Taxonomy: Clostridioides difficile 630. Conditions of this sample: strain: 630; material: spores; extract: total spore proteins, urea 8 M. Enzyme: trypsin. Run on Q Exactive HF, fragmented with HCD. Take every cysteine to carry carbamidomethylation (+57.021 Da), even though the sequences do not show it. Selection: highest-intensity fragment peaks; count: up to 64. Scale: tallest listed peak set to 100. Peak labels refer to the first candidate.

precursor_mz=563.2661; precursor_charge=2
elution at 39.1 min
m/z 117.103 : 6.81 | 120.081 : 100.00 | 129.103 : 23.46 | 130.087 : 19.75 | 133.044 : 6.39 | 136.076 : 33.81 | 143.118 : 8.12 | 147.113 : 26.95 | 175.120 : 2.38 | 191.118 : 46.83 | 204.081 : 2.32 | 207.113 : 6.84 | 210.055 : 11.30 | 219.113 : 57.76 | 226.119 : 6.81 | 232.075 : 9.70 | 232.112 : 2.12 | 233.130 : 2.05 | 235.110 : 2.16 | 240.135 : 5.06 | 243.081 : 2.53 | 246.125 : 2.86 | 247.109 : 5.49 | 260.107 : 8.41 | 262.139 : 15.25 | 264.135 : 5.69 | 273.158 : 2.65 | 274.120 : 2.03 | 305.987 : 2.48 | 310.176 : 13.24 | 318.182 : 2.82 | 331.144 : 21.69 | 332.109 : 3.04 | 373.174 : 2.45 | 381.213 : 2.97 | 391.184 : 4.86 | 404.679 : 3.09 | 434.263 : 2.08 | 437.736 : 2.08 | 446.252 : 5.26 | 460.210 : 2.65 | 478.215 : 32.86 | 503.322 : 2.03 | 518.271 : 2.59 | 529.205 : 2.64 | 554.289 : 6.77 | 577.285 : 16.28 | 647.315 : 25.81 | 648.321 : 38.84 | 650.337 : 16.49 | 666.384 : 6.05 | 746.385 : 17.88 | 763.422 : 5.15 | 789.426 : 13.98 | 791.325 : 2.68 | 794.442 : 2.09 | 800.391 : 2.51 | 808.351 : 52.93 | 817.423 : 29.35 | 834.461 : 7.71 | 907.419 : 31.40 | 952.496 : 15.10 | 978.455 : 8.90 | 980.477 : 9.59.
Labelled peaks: y1 +K = 147.113, y2 +D = 262.139, y3 +E = 391.184, y5 +VS = 577.285, y7 +CA = 808.351, y7++ = 404.679, y8 +V = 907.419, y9 +A = 978.455, b2 +FA = 219.113, b3 +V = 318.182, b4 +C = 478.215, b6 +AV = 648.321, y1-H2O = 129.103, y1-NH3 = 130.087, y3-H2O = 373.174, y7-NH3 = 791.325, a2 = 191.118, CA-CO internal = 204.081, CA internal = 232.075, VC-CO internal = 232.112, VC internal = 260.107, AVC internal = 331.144, SED internal = 332.109, F immonium = 120.081, C(cam) immonium = 133.044
Proposed peptides:
* FAVCAVSEDK, very strong, 99%
Calculated mass: 1124.5172 Da | Error: +0.4 ppm | Cleavages seen: 9 of 9 | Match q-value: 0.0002 | Organism: Clostridioides difficile | Order taken from the database: none